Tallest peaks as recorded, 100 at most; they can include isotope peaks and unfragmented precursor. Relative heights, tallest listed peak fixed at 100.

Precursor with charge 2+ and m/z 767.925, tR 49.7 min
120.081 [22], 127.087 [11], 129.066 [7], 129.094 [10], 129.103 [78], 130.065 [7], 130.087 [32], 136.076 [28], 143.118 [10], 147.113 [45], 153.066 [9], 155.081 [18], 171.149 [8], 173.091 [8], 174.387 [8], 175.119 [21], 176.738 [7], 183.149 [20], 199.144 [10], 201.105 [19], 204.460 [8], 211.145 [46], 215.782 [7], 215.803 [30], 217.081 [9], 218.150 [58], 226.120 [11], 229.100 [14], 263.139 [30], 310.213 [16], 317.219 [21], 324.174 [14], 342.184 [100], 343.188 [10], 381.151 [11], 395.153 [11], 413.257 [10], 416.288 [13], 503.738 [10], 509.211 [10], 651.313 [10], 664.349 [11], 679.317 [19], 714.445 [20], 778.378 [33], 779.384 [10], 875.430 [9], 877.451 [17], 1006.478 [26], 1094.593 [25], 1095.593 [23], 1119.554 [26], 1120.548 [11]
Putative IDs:
1. MPLVGGHEGAGIVVAK (0.99)
Modified residues: none
Calculated mass: 1533.8337 Da
Share of listed intensity explained: 63%
Bonds covered: 9 of 15
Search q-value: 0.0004
Precursor neutral mass: 1533.835 Da
Annotation:
147.113	y1
218.150	y2
317.219	y3
416.288	y4
714.445	y8
1094.593	y12
229.100	b2
342.184	b3
1006.478	b11
503.738	b11^2+
1119.554	b12
129.103	y1-H2O
130.087	y1-NH3
324.174	b3-H2O
201.105	a2
129.066	internal-GA
171.149	internal-VV-CO
183.149	internal-PL-CO
199.144	internal-VV
211.145	internal-PL
310.213	internal-PLV
381.151	internal-GGHE
343.188	b3 13C
1095.593	y12 13C
1120.548	b12 13C

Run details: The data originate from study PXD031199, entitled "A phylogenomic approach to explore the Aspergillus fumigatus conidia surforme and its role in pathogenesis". Sample conditions: material: conidial surface peptides (trypsin shaving); medium: potato dextrose agar. Protease for the digest: trypsin. The measurements were made on Q Exactive HF.